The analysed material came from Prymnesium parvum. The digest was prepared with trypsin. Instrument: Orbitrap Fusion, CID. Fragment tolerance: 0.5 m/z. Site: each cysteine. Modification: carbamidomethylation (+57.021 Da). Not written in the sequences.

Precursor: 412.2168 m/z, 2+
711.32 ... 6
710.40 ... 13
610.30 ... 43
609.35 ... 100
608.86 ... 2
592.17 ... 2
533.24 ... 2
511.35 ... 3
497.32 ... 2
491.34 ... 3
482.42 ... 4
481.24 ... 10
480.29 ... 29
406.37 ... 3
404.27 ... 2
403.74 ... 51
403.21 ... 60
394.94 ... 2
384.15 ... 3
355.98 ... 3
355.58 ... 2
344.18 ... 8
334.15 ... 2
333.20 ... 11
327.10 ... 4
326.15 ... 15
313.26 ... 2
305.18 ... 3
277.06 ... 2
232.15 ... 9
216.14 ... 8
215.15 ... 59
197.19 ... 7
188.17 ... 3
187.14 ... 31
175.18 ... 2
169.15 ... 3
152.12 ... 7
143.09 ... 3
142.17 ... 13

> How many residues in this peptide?
Residues: 7.

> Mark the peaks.
175.18  y1
232.15  y2
333.20  y3
480.29  y4
609.35  y5
305.18  y5^2
710.40  y6
215.15  b2
344.18  b3
491.34  b4
197.19  b2-H2O
326.15  b3-H2O
187.14  a2
403.21  p-H2O^2
481.24  y4 13C
610.30  y5 13C
711.32  y6 13C

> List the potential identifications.
1. LTEFTGR [99%]

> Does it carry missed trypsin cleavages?
No.